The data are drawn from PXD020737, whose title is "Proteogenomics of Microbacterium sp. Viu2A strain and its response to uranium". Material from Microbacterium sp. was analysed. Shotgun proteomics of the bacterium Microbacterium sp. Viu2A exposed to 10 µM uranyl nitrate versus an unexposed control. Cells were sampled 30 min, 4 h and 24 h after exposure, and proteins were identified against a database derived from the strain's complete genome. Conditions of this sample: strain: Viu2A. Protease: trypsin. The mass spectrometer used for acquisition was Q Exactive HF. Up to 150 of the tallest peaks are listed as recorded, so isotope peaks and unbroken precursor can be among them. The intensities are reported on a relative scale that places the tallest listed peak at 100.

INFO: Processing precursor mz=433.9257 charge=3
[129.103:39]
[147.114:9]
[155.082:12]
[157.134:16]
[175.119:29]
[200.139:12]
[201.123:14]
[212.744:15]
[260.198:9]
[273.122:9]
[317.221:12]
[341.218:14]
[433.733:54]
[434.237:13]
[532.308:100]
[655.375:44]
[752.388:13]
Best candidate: AKAIGVDIGGTGIK - 90%
Molecular formula: C57H102N16O18
Precursor neutral mass: 1298.755 Da
Stretches of unproven order: A1-K2, A3-D7, G9-T11
Ion assignments: 147.114 y(1), 260.198 y(2), 317.221 y(3), 532.308 y(6), 200.139 b(2), 655.375 b(7), 129.103 y(1)-H2O, 201.123 y(4)-NH3++, 273.122 internal GGTG, 341.218 internal AIGV